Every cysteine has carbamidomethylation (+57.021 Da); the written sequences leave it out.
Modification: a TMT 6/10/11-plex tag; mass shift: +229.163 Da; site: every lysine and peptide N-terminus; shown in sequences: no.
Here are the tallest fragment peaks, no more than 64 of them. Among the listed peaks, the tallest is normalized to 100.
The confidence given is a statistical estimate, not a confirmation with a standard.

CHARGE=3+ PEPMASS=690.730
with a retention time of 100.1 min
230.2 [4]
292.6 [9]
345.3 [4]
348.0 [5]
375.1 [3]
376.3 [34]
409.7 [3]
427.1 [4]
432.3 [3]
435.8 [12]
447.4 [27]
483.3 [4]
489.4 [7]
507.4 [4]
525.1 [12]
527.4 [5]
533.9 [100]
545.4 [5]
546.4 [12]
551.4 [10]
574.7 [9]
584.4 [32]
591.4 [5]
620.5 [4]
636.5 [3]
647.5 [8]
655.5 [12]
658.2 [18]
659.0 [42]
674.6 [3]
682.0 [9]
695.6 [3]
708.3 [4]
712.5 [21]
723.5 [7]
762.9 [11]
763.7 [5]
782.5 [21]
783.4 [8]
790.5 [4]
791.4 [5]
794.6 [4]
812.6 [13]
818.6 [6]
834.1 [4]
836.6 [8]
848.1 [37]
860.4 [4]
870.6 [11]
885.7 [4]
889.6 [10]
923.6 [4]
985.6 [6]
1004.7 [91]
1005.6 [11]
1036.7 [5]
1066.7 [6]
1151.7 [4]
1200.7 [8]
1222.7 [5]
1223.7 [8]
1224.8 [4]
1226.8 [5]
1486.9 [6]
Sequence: ALLQYADPVSAQHAK
Confidence in the match: 99%
Molecular formula: C88[13C]8H154N22[15N]2O26; Calculated mass: 2069.1675 Da; Explained intensity: 62%; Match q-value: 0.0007; Organism: Homo sapiens; Measured neutral mass: 2069.168 Da; Specificity: one end was not made by the enzyme; Residues the ladder does not order: S10-A11
What each peak is: y1 376.3; y6^2 435.8; y2 447.4; y8-H2O^2 525.1; b3 527.4; y8^2 533.9; b8^2 551.4; y3 584.4; y9^2 591.4; b4 655.5; y4 712.5; a5 790.5; b13^2 812.6; b5 818.6; b14^2 848.1; y6 870.6; y14^2 885.7; b6 889.6; b7 1004.7; b7 isotope 1005.6; y8 1066.7; b9 1200.7; b12 1486.9

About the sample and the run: This one is from Homo sapiens. Conditions of this sample: run type: fraction series; strain: Jurkat; material: cells; health: T-cell acute lymphoblastic leukemia cell line; time: 4 hours; tmt channels: vehicle (DMSO) x3, ALV1 1 µM, ALV2 1 µM; fraction: 18. Digested with trypsin. Fragmentation was carried out by CID, with Orbitrap Fusion Lumos as the instrument. Fragment tolerance: 0.5 m/z.